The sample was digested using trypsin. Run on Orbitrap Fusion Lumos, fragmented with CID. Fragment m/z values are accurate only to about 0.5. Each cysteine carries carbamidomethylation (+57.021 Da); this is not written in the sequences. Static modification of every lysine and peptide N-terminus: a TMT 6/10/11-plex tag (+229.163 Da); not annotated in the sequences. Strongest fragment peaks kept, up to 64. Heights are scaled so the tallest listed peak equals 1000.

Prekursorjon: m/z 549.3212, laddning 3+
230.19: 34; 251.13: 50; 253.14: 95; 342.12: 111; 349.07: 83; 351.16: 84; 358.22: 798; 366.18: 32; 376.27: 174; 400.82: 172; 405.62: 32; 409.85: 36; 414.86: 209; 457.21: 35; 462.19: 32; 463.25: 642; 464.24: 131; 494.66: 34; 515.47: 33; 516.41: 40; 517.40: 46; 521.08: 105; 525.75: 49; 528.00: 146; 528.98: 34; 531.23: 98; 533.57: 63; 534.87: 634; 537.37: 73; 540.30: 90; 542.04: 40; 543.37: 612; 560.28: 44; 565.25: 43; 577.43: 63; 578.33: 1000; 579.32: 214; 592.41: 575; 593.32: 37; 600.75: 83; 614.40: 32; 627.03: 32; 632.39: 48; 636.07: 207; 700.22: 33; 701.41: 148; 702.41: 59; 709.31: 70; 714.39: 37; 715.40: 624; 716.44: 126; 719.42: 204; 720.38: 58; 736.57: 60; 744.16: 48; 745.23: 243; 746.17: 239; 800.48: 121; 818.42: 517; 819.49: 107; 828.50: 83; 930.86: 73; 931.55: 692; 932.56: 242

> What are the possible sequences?
1) TSLTSVLHDSK | confident

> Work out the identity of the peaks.
351.16	b5-H2O^2
358.22	y1-H2O or y4^2
376.27	y1
400.82	b6-H2O^2
414.86	y5^2
463.25	y2
531.23	b3
534.87	b8^2
543.37	parent-H2O^3
560.28	y3-H2O
578.33	y3
579.32	y3 M+1
592.41	b9^2
614.40	b4-H2O
632.39	b4
636.07	b10^2
701.41	b5-H2O
702.41	b5-H2O M+1
715.40	y4
716.44	y4 M+1
719.42	b5
720.38	b5 M+1
800.48	b6-H2O
818.42	b6
819.49	b6 M+1
828.50	y5
931.55	b7
932.56	b7 M+1

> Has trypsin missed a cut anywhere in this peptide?
No missed sites.